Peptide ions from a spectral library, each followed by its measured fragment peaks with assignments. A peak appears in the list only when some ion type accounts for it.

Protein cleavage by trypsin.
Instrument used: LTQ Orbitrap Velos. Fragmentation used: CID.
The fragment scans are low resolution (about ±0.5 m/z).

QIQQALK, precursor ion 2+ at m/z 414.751
147.1 3 y1
260.2 2 y2
294.2 2 y5^2
331.3 3 y3
353.2 5 b3-NH3
405.8 100 p-H2O^2
459.3 5 y4
552.4 4 b5-NH3
587.4 6 y5
665.3 6 b6-NH3
Probability: 98%

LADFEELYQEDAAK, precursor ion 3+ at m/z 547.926
331.3 15 y6^2
404.2 25 y4
409.7 8 b7^2
412.9 51 y7^2
469.4 16 y8^2
491.4 38 b8^2
533.3 54 y5
534.3 14 y5+i
576.4 8 b5
644.3 6 y6-NH3
661.4 96 y6
662.4 17 y6+i
705.3 57 b6
706.4 13 b6+i
712.8 10 b12^2
729.6 16 y12^2
748.6 16 b13^2
800.4 7 b7-H2O
818.4 100 b7
819.5 30 b7+i
824.4 41 y7
825.5 11 y7+i
981.6 12 b8
Probability: 99%

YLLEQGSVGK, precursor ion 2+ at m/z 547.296
204.1 5 y2
249.1 28 a2
277.1 30 b2
390.2 8 y4 or b3
409.3 8 y8^2
447.3 10 y5
519.3 9 b4
538.1 41 p-H2O^2
575.3 14 y6
647.4 5 b5
704.4 30 b6 or y7
817.5 100 y8
818.4 30 y8+i
872.6 4 b8-H2O
890.5 7 b8
947.6 4 b9
Probability: 99%

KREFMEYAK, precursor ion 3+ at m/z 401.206
129.1 8 y1-H2O
147.1 10 y1
268.3 9 b2-NH3
381.3 47 y3
382.3 9 y3+i
395.6 100 p-H2O^3
510.3 82 y4
511.3 20 y4+i
528.5 45 b8^2
537.2 56 y8^2
641.4 15 y5
Probability: 99%